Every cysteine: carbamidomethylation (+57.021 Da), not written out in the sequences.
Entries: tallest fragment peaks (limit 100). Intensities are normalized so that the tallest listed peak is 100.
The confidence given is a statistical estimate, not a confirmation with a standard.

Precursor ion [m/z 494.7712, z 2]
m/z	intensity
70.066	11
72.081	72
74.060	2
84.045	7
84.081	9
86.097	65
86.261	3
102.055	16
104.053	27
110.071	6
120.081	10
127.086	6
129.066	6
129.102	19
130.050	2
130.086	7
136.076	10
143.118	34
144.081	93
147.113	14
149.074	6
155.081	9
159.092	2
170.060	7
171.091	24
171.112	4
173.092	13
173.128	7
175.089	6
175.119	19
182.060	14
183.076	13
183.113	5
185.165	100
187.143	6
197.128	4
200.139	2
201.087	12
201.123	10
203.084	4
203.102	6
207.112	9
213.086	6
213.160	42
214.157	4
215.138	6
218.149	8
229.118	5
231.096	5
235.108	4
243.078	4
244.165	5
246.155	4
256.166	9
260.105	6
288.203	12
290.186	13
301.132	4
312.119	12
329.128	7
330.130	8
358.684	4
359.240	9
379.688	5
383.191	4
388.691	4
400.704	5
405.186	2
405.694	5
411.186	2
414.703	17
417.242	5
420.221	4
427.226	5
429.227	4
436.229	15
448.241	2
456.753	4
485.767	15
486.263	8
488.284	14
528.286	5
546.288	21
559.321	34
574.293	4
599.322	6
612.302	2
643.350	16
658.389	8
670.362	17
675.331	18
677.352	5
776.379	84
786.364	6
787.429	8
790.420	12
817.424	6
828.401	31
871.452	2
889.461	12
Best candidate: VLTEEELR 95%
Modified residues: none
Elemental formula: C42H73N11O16
Mass error: +4.2 ppm
Bonds covered: 7 of 7
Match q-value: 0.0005
Observed mass: 987.528 Da
What each peak is: 175.12 [y1] | 288.20 [y2] | 417.24 [y3] | 546.29 [y4] | 675.33 [y5] | 776.38 [y6] | 388.69 [y6^2] | 889.46 [y7] | 213.16 [b2] | 379.69 [y6-18^2] | 871.45 [y7-18] | 436.23 [y7-18^2] | 185.17 [a2] | 485.77 [parent-18^2] | 72.08 [imm(V)] | 74.06 [imm(T)] | 84.05 [imm(E-18)] | 86.10 [imm(L/I)] | 102.06 [imm(E)]

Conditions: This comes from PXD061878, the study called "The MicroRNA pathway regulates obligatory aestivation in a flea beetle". Organism: Psylliodes chrysocephalus. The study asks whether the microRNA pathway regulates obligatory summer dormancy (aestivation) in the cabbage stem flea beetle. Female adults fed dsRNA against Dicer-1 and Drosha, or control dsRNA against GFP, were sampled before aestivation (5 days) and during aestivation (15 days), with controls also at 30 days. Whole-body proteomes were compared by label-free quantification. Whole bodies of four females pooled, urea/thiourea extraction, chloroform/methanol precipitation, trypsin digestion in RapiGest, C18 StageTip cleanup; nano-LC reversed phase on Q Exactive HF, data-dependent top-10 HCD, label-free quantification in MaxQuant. Proteolysis was carried out with trypsin. Fragmentation = HCD.